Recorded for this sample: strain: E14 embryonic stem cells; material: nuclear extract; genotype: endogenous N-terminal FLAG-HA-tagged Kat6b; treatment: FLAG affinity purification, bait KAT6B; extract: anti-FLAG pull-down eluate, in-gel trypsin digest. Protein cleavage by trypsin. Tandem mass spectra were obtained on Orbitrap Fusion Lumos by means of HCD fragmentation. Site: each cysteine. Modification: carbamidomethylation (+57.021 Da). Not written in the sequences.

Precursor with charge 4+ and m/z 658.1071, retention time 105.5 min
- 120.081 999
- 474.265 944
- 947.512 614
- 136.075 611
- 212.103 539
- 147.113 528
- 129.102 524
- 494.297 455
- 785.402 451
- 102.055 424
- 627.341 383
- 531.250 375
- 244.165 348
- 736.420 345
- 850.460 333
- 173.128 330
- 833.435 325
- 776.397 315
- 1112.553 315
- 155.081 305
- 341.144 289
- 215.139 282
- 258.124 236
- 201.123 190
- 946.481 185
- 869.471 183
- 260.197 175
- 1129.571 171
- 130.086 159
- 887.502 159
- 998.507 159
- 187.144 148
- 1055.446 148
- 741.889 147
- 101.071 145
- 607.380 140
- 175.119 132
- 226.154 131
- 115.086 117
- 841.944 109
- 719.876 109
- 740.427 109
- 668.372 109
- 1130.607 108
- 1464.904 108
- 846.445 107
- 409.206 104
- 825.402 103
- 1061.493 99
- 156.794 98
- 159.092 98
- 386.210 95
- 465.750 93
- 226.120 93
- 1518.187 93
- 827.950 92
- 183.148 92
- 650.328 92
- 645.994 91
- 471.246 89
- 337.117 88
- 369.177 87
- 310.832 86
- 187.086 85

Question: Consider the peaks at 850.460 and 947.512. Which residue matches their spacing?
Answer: The residue mass of proline (P) is 97.053, which matches the gap of 97.052.

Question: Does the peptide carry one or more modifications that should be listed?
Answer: No, none to report.

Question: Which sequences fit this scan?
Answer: LRELDLEENKLESLPNEIAYLK (prob. 99%)

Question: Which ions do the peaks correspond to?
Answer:
147.113,y1
260.197,y2
494.297,y4
607.380,y5
736.420,y6
850.460,y7
947.512,y8
474.265,y8 2+
668.372,y17 3+
627.341,b5
740.427,b6
869.471,b7
998.507,b8
1112.553,b9
741.889,b12 2+
785.402,b13 2+
841.944,b14 2+
129.102,y1-H2O
130.086,y1-NH3
833.435,y7-NH3
465.750,y8-NH3 2+
1130.607,y10-NH3
776.397,b13-H2O 2+
173.128,internal SL-CO
201.123,internal SL
212.103,internal PN
341.144,internal PNE
471.246,internal ELDL
102.055,Imm-E
136.075,Imm-Y

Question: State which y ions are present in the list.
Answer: y1, y2, y4, y5, y6, y7, y8 and y17.

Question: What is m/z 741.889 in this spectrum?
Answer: The ion b12 2+ gives the peak at m/z 741.889; it corresponds to the first 12 residues (LRELDLEENKLE), charge 2+.

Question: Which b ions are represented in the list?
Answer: b5, b6, b7, b8, b9, b12, b13 and b14.

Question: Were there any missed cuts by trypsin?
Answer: 2, after R2 and K10.